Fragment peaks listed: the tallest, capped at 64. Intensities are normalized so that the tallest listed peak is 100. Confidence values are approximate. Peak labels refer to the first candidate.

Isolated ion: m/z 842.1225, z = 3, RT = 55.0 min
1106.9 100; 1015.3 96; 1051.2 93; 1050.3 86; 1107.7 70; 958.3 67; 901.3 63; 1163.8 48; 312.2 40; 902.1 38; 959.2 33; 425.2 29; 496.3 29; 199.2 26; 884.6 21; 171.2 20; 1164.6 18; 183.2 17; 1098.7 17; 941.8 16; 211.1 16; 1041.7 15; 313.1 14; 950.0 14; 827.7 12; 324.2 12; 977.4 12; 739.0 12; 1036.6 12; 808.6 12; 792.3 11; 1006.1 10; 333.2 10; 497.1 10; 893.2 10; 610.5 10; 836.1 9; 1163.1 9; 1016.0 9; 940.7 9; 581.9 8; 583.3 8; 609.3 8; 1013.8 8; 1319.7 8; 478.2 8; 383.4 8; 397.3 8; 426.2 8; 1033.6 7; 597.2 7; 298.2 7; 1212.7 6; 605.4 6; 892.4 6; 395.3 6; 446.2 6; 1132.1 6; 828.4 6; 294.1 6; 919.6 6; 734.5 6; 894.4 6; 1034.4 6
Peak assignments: 171.2 -> a2, 199.2 -> b2, 294.1 -> b3-H2O, 312.2 -> b3, 333.2 -> y3, 425.2 -> b4, 426.2 -> b4 isotope, 446.2 -> y4, 478.2 -> b5-H2O, 496.3 -> b5, 583.3 -> y5, 609.3 -> b6, 792.3 -> y7-H2O, 808.6 -> y22³⁺, 836.1 -> parent-H2O³⁺, 901.3 -> y16²⁺, 958.3 -> y17²⁺, 1006.1 -> y18-H2O²⁺, 1015.3 -> y18²⁺, 1036.6 -> y9, 1041.7 -> y19-H2O²⁺, 1050.3 -> y19²⁺, 1106.9 -> y20²⁺, 1132.1 -> b21²⁺, 1163.8 -> y21²⁺, 1319.7 -> y12
Peptide: TPILAIN[Deamidated]PIDRPGEPENLHIADK - 50%; alternatively TPILAINPIDRPGEPENLHIADK as its M+1 isotope - 15%; alternatively TPILAINPIDRPGEPEN[Deamidated]LHIADK - 10%; alternatively TPILAINPIDR[Deamidated]PGEPENLHIADK - 10%
Protein match: Titin (TTN, Q8WZ42)
Location: 19017-19039
Taxon: Homo sapiens
Observed mass: 2523.346 Da

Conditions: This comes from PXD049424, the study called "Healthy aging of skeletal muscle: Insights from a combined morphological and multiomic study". The sample derives from Homo sapiens. Cleaved with trypsin. Acquisition details: instrument Orbitrap Fusion Lumos, fragmentation HCD. MS2 resolution: low (0.5 m/z tolerance).